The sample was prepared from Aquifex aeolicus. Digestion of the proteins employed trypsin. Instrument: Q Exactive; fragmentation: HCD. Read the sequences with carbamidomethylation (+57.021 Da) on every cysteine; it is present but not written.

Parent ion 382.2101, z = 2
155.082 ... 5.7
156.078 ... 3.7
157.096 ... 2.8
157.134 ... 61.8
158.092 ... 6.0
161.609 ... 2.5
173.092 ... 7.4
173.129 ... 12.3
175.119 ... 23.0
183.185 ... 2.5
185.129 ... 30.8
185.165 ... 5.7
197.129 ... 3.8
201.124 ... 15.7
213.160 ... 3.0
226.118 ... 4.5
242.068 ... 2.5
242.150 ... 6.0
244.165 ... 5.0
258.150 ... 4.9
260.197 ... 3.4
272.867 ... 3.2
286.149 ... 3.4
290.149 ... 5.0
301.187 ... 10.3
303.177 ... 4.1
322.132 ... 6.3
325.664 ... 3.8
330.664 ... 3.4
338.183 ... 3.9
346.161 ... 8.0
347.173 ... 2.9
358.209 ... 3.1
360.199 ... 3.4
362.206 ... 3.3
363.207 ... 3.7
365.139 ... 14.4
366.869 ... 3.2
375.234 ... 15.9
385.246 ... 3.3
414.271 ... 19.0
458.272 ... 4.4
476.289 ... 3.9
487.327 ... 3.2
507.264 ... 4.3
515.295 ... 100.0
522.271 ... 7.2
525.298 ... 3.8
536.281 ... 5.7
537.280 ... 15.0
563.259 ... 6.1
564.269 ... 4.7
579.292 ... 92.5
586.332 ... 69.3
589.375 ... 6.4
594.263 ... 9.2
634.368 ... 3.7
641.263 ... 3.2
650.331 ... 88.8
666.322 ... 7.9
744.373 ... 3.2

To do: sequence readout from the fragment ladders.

At charge 2+, a precursor m/z of 382.2101 gives a neutral mass of 762.406 Da.

y-ion series, C-terminus onward, starting at 19.018 (water plus a proton):
y1 175.119: +156.101 = R
y3 375.234: +200.115 = perhaps L/I + S, or T + V (order unknown)
y4 522.271: +147.037 = M(+15.99)
y5 579.292: +57.021 = G
y6 650.331: +71.039 = A
Last y -> MH+ (whole peptide): 113.08 = L/I

b ions: N-terminus first, starting mass one proton (1.007):
b2 185.129: +184.122 = perhaps A + L/I (order unknown)
b3 242.150: +57.021 = G

That gives LAGM[Oxidation]<200.115>R; these steps do not settle the rest. Mass does not tell L from I, so L stands for either.

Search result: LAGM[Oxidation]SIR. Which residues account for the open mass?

SI weighs 200.116, for the gap of 200.115.
The whole peptide comes to 762.406 Da, against 762.406 measured.

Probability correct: 0.99
Fragment ions:
* 157.134 = a2
* 158.092 = y1-17
* 173.129 = internal SI-28
* 175.119 = y1
* 185.129 = b2
* 201.124 = internal SI
* 242.150 = b3
* 258.150 = y5-64^2
* 290.149 = y5^2
* 325.664 = y6^2
* 358.209 = y3-17
* 375.234 = y3
* 458.272 = y4-64
* 515.295 = y5-64
* 522.271 = y4
* 579.292 = y5
* 586.332 = y6-64
* 650.331 = y6